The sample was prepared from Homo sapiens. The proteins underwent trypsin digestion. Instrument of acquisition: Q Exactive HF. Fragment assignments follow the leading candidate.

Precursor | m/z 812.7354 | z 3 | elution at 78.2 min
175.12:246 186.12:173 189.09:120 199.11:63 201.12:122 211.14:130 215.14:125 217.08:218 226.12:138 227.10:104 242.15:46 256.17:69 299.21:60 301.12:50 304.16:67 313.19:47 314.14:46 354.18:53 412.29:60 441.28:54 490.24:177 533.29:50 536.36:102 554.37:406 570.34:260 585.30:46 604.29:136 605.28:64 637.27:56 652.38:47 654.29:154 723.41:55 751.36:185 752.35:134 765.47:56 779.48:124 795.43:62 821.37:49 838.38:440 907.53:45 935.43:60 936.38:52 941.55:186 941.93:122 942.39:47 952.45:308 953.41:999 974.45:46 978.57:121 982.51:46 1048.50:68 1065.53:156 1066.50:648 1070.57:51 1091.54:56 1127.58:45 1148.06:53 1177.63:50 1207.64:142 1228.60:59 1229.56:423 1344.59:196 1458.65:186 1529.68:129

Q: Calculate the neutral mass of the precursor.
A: (m/z − 1.00728) × 3 = 2435.184 Da.

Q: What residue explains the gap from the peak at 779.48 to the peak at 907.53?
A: Subtraction gives 128.05, which matches the residue mass of glutamine (Q) (128.06).

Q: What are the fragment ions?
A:
- 175.12: y1 +R
- 304.16: y2 +E
- 490.24: y3 +W
- 604.29: y4 +N
- 751.36: y5 +F
- 838.38: y6 +S
- 953.41: y7 +N(+0.98)
- 1066.50: y8 +L
- 1229.56: y9 +Y
- 1344.59: y10 +D
- 1458.65: y11 +N
- 1529.68: y12 +A
- 941.93: y15 2+ +PQQ
- 256.17: b3 +AAL
- 313.19: b4 +G
- 441.28: b5 +K
- 554.37: b6 +L
- 779.48: b8 +PQ
- 907.53: b9 +Q
- 978.57: b10 +A
- 1207.64: b12 +ND
- 821.37: y6-NH3
- 936.38: y7-NH3
- 1048.50: y8-H2O
- 536.36: b6-H2O
- 186.12: int. GK
- 211.14: int. LP
- 226.12: int. PQ
- 242.15: int. ALG
- 299.21: int. LGK
- 301.12: int. AND
- 354.18: int. PQQ
- 412.29: int. LGKL
- 654.29: int. PQQAND

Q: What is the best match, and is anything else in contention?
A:
- AALGKLPQQANDYLN(+0.98)SFNWER (98%)

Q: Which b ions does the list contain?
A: b3, b4, b5, b6, b8, b9, b10 and b12.

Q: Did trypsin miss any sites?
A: 1: after K5.

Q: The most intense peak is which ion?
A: Peak m/z 953.41 -> y7: the last 7 residues (NSFNWER), charge 1+.

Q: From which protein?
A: Apolipoprotein B-100 (APOB, P04114), residues 2113 to 2133.